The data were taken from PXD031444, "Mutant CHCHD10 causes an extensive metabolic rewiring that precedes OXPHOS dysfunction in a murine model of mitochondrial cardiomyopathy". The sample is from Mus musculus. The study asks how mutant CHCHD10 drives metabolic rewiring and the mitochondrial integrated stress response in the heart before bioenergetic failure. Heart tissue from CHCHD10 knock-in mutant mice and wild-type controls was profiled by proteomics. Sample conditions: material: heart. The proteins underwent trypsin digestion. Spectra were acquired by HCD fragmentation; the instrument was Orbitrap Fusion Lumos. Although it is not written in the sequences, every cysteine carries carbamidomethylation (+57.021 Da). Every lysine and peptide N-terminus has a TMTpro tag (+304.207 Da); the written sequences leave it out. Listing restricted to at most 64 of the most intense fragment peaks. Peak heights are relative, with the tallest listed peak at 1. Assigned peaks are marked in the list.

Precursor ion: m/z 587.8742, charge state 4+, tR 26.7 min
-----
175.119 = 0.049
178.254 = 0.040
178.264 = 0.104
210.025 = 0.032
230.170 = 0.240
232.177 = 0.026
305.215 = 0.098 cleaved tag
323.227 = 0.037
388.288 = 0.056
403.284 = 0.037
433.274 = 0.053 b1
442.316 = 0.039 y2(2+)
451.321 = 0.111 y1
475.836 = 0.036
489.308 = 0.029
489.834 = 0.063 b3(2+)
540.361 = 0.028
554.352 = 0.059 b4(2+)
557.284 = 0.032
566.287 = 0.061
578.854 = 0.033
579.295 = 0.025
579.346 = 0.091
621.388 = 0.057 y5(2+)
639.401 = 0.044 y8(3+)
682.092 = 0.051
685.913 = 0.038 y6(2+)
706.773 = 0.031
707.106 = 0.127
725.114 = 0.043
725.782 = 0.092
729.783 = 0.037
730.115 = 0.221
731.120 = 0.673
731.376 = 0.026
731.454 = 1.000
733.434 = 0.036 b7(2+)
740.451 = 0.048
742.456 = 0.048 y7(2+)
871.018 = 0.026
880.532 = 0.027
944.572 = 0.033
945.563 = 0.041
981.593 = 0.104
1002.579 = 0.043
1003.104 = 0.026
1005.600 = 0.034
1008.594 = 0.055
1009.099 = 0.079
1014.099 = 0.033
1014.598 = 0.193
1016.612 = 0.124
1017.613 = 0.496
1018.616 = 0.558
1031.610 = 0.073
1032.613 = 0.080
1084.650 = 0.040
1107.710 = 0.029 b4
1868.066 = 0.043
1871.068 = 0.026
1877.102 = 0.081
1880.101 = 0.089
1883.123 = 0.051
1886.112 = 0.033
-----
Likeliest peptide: QKLETQEKK (good, 90%)
Modified residues: only the fixed ones; Calculated mass: 2347.4581 Da; Bond coverage: 6 of 8; Taxon: Mus musculus; Residues the ladder does not order: T5-E7